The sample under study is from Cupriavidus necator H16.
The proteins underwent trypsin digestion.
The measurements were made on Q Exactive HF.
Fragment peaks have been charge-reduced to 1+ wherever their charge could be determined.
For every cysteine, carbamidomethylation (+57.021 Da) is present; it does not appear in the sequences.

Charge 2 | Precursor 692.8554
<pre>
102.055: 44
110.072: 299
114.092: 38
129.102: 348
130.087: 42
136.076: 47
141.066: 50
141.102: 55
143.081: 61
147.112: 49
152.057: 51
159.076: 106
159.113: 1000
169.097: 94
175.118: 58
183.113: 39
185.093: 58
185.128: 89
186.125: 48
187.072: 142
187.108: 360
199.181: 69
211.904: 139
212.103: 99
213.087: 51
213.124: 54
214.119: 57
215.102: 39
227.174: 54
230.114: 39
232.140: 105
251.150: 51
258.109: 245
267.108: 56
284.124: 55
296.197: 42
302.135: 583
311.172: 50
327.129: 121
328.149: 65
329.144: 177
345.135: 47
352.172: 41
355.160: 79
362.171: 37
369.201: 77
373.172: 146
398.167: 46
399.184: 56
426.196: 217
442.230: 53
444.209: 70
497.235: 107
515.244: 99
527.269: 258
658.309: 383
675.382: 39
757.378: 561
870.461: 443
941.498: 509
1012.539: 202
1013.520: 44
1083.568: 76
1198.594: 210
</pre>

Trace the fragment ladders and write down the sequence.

Precursor neutral mass is 1383.696 Da (m/z 692.8554, charge state 2+).

Stepping through the y ions from the C-terminus, beginning from water plus a proton (19.018):
y1 175.118: +156.100 = R
y2 232.140: +57.022 = G
y3 369.201: +137.061 = H
y5 527.269: +158.068 = a gap consistent with A + S, or G + T
y6 658.309: +131.040 = M
y7 757.378: +99.069 = V
y8 870.461: +113.083 = L/I
y9 941.498: +71.037 = A
y10 1012.539: +71.041 = A
y11 1083.568: +71.029 = A
y12 1198.594: +115.026 = D
Intact peptide (MH+) less the final y ion: 186.11 = a gap consistent with S + V

Beginning at a proton (1.007), read the b ions from the N-terminus:
b2 187.108: +186.101 = a gap consistent with S + V
b3 302.135: +115.027 = D
b4 373.172: +71.037 = A
b5 444.209: +71.037 = A
b6 515.244: +71.035 = A

Combined: {186.101}DAAALVM{158.068}HGR. These steps give only the mass of each gap. L is written for L/I.

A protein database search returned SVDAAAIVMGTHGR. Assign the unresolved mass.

186.101 = SV (calculated 186.100)
158.068 = GT (calculated 158.069)
Calculated mass 1383.693 Da; observed 1383.696 Da.

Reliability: 0.99
Assignments: 159.113 is a2, 302.135 is b3, 757.378 is y7, 941.498 is y9, 870.461 is y8, 658.309 is y6, 187.108 is b2, 110.072 is imm(H), 527.269 is y5, 258.109 is internal-DAA, 426.196 is b5-H2O, 1198.594 is y12, 1012.539 is y10, 329.144 is internal-DAAA, 373.172 is b4, 187.072 is internal-DA, 497.235 is b6-H2O, 159.076 is internal-GT, 232.140 is y2, 515.244 is b6, 169.097 is b2-H2O, 185.128 is internal-AI, 355.160 is b4-H2O, 369.201 is y3, 1083.568 is y11, 444.209 is b5, 143.081 is internal-AA, 175.118 is y1, 214.119 is internal-AAA, 284.124 is b3-H2O, 141.066 is internal-GT-H2O, 352.172 is y3-NH3, 215.102 is internal-VD